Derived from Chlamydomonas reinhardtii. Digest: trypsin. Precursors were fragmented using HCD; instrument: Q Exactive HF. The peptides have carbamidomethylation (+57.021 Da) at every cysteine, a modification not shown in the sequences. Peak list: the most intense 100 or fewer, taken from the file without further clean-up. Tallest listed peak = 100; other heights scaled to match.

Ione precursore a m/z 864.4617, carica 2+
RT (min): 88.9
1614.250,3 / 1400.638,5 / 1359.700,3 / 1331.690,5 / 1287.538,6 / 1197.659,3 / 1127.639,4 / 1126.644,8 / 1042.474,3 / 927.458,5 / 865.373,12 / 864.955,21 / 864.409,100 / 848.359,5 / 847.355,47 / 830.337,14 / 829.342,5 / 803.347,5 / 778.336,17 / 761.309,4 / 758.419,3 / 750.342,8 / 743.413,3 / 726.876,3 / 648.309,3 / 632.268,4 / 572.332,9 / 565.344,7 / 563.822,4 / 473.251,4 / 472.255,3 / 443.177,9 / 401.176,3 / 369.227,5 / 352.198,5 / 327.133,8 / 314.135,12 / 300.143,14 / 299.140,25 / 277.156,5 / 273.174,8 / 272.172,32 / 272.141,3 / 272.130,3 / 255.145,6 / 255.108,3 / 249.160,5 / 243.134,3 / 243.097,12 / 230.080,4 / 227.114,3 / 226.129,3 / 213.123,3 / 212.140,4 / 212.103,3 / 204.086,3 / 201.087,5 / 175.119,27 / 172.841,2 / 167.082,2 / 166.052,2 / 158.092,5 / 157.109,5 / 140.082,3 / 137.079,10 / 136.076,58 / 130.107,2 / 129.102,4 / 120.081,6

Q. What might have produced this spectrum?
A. (+42.01)-AEAEAAPPVREPVPPR, probability 99%

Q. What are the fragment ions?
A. y1-H2O (157.109), y1-NH3 (158.092), y1 (175.119), b2 (243.097), y2-NH3 (255.145), y2 (272.172), y2 iso1 (273.174), b3 (314.135), y3-NH3 (352.198), y3 (369.227), b4 (443.177), y10-NH3(2+) (563.822), y5 (565.344), y10(2+) (572.332), y14(2+) (743.413), y10-NH3 (1126.644), y10-NH3 iso1 (1127.639), a13 (1331.690), b13 (1359.700)

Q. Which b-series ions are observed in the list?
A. b2, b3, b4 and b13.

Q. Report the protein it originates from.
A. SUI1 domain-containing protein (CHLRE_07g353550v5, A0A2K3DLH8), residues 2 to 17.